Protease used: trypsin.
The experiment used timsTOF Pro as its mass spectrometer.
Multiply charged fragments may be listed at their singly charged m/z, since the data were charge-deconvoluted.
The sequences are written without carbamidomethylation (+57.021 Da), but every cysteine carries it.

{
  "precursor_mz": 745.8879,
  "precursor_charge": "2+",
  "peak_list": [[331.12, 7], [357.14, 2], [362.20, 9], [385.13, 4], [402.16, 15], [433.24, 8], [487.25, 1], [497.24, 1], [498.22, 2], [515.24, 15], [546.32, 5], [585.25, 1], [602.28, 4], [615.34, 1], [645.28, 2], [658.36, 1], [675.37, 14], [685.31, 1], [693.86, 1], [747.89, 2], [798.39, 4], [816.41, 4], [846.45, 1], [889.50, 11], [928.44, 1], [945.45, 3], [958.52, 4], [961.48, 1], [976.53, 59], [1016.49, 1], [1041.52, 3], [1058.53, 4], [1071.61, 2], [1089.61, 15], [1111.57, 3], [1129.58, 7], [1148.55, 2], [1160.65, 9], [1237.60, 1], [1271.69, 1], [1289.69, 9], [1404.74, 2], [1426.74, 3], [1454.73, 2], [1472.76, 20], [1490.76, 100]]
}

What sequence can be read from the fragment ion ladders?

Precursor neutral mass is 1489.761 Da (m/z 745.8879, charge state 2+).

Here is the y series, read from the C-terminus and starting from water plus a proton (19.018):
y(n) 362.20: +343.18 = an open gap
y(n) 433.24: +71.04 = A
y(n) 546.32: +113.08 = L/I
y(n) 675.37: +129.05 = E
y(n) 889.50: +214.13 = a gap, perhaps L/I + T
y(n) 976.53: +87.03 = S
y(n) 1089.61: +113.08 = L/I
y(n) 1160.65: +71.04 = A
y(n) 1289.69: +129.04 = E
Step from the last y ion to MH+: 201.08 = a gap, perhaps N + S

b ladder, starting at 1.007 for a proton, read from the N-terminus:
b(n) 331.12: +330.11 = an open gap
b(n) 402.16: +71.04 = A
b(n) 515.24: +113.08 = L/I
b(n) 602.28: +87.04 = S
b(n) 816.41: +214.13 = a gap, perhaps L/I + T
b(n) 945.45: +129.04 = E
b(n) 1058.53: +113.08 = L/I
b(n) 1129.58: +71.05 = A
Step from the last b ion to MH+ less water: 343.18 = an open gap

Reading, N- to C-terminus: [201.08 Da]EALS[214.13 Da]ELA[343.18 Da] (unresolved stretches are given as masses). L = Leu or Ile.

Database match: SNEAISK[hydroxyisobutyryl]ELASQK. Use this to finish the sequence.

The gap of 201.08 is SN, calculated 201.075.
The gap of 214.13 is K[hydroxyisobutyryl], calculated 214.132.
The gap of 343.18 is SQK, calculated 343.186.
The whole peptide comes to 1489.762 Da, against 1489.761 measured.

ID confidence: 90%
Identified fragments:
331.12	b3
362.20	y3
385.13	b4-17
402.16	b4
433.24	y4
487.25	a5
497.24	b5-18
498.22	b5-17
515.24	b5
546.32	y5
585.25	b6-17
602.28	b6
675.37	y6
693.86	y12-17^2+
798.39	b7-18
816.41	b7
889.50	y7
928.44	b8-17
945.45	b8
958.52	y8-18
976.53	y8
1041.52	b9-17
1058.53	b9
1071.61	y9-18
1089.61	y9
1111.57	b10-18
1129.58	b10
1160.65	y10
1271.69	y11-18
1289.69	y11
1490.76	precursor